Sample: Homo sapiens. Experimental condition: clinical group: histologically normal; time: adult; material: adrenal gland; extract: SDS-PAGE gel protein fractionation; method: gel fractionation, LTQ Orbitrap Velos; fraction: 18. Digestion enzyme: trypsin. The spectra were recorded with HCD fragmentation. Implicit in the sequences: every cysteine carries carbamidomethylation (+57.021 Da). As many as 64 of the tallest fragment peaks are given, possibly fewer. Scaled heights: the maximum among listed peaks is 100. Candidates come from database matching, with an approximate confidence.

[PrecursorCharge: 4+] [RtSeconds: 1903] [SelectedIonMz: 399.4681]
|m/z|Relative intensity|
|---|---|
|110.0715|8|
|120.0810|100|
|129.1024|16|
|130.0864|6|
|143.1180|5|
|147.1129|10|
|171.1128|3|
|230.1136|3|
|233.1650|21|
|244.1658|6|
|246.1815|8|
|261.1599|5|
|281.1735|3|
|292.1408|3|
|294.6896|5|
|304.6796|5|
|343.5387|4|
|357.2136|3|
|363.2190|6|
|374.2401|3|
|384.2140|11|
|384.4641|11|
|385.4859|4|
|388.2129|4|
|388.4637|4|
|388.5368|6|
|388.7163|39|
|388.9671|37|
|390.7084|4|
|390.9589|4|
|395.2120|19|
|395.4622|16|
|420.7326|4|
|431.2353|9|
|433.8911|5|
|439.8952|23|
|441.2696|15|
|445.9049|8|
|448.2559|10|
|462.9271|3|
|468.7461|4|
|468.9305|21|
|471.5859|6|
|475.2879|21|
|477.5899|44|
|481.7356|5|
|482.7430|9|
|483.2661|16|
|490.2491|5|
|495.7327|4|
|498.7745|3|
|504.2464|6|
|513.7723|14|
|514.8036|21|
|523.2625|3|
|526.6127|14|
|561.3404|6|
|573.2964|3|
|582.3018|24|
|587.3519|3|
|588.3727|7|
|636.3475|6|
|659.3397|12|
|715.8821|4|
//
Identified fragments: 110.07: H immonium, 120.08: F immonium, 129.10: y1-H2O, 130.09: y1-NH3, 147.11: y1, 230.11: int TQ, 246.18: y2, 294.69: y5²⁺, 357.21: y3-NH3, 363.22: y6²⁺, 374.24: y3, 388.54: y9³⁺, 395.21: parent-NH3⁴⁺, 395.46: parent-NH3⁴⁺ iso1, 420.73: y7²⁺, 431.24: y10³⁺, 468.93: y11³⁺, 475.29: y4, 495.73: b7-NH3²⁺, 504.25: b7²⁺, 513.77: y8²⁺, 573.30: y9-H2O²⁺, 582.30: y9²⁺, 588.37: y5
Possible sequences:
1. (carb)-FLKHWDHLTQVK: secure, 99%
PTMs: carbamylation on the N-terminus; Formula: C75H111N21O18; Mass error: +1.1 ppm; Backbone bonds with an ion: 11 of 11; From protein: Enoyl-CoA hydratase, mitochondrial (ECHS1, P30084); Residues: 116-127; Protein's organism: Homo sapiens